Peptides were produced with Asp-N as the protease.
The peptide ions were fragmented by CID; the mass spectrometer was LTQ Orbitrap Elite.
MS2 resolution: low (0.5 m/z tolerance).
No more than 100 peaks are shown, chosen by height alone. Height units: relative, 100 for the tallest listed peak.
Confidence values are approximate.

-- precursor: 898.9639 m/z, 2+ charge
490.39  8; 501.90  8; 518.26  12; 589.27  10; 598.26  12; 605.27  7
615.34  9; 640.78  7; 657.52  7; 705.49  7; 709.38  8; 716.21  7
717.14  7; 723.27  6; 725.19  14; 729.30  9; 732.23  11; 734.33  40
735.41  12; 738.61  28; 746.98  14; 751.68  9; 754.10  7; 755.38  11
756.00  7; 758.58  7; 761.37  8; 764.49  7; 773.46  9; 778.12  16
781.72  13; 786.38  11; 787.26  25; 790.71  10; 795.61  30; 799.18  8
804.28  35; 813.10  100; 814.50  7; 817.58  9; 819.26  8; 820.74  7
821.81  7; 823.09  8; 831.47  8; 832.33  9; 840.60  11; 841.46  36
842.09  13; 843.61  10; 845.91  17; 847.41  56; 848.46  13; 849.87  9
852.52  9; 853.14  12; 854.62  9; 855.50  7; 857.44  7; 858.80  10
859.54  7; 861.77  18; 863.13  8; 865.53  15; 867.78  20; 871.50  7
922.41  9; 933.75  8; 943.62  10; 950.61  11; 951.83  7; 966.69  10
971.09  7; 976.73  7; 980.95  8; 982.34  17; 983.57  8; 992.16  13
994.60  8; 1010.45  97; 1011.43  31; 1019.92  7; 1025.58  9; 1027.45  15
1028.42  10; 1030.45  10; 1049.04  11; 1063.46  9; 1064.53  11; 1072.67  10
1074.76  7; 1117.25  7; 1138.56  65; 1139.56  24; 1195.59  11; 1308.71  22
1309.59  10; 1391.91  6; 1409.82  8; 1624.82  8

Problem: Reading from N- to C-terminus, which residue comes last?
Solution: G = glycine.

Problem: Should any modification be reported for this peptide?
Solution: Modifications to report: none.

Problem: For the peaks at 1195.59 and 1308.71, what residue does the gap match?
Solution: Gap of 113.12 observed, consistent with residue mass 113.08 for leucine or isoleucine (L/I).

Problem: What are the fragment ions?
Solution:
787.26,y(8)
950.61,y(9)
1063.46,y(10)
841.46,y(15)²⁺
518.26,b(4)
605.27,b(5)
734.33,b(6)
847.41,b(7)
1010.45,b(8)
1138.56,b(9)
1195.59,b(10)
1308.71,b(11)
1409.82,b(12)
1624.82,b(14)
813.10,b(14)²⁺
716.21,b(6)-H2O
490.39,a(4)
735.41,b(6) M+1
848.46,b(7) M+1
1011.43,b(8) M+1
1139.56,b(9) M+1
1309.59,b(11) M+1

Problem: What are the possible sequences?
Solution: DRFVSELYKGLTTNPG (confidence 99%)

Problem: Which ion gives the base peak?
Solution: It is b(14)²⁺ at m/z 813.10: the first 14 residues (DRFVSELYKGLTTN), charge 2+.

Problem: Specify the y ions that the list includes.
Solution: y8, y9, y10 and y15.

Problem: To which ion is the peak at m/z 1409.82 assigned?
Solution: The peak at m/z 1409.82 comes from b(12), that is, the first 12 residues (DRFVSELYKGLT), charge 1+.

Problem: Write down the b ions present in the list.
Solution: b4, b5, b6, b7, b8, b9, b10, b11, b12 and b14.